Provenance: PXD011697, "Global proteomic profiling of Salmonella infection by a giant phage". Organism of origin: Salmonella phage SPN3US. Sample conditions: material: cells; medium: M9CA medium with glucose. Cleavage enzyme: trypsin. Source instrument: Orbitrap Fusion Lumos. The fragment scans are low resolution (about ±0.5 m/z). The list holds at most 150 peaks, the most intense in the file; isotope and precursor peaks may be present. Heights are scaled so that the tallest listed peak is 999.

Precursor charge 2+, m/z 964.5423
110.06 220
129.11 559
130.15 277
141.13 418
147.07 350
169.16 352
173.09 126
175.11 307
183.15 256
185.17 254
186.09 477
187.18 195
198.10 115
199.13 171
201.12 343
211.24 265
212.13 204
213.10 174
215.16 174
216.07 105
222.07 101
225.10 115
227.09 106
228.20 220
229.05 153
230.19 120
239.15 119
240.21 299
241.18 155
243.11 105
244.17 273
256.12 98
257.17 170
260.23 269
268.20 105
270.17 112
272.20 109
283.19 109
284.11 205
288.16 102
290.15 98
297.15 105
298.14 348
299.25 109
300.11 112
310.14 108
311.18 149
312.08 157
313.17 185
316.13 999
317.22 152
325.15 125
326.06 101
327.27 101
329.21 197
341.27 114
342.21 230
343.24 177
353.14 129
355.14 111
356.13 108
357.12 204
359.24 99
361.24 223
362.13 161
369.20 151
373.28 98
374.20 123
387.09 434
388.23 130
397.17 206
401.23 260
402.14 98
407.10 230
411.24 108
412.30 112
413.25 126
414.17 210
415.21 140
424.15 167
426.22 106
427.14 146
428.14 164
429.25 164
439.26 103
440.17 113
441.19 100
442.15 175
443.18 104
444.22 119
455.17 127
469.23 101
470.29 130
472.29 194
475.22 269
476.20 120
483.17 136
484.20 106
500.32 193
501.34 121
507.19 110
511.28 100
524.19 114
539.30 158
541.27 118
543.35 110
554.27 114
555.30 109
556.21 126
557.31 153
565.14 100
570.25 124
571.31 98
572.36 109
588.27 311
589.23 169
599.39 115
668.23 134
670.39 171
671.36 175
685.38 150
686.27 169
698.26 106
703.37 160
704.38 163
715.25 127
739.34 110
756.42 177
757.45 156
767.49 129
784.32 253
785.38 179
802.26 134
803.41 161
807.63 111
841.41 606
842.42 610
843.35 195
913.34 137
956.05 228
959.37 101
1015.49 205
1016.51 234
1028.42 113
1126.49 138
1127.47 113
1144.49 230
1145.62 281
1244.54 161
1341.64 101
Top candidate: LSDLAK[+57.0215]VEGGVVDLNTLK, 0.70
Peak annotations:
- 147.07: y1
- 260.23: y2
- 361.24: y3
- 475.22: y4
- 588.27: y5
- 703.37: y6
- 1015.49: y10
- 1144.49: y11
- 201.12: b2
- 316.13: b3
- 429.25: b4
- 500.32: b5
- 685.38: b6
- 129.11: y1-H2O
- 243.11: y2-NH3
- 183.15: b2-H2O
- 298.14: b3-H2O
- 411.24: b4-H2O
- 668.23: b6-NH3
- 767.49: b7-NH3
- 173.09: a2
- 288.16: a3
- 401.23: a4
- 472.29: a5
- 756.42: a7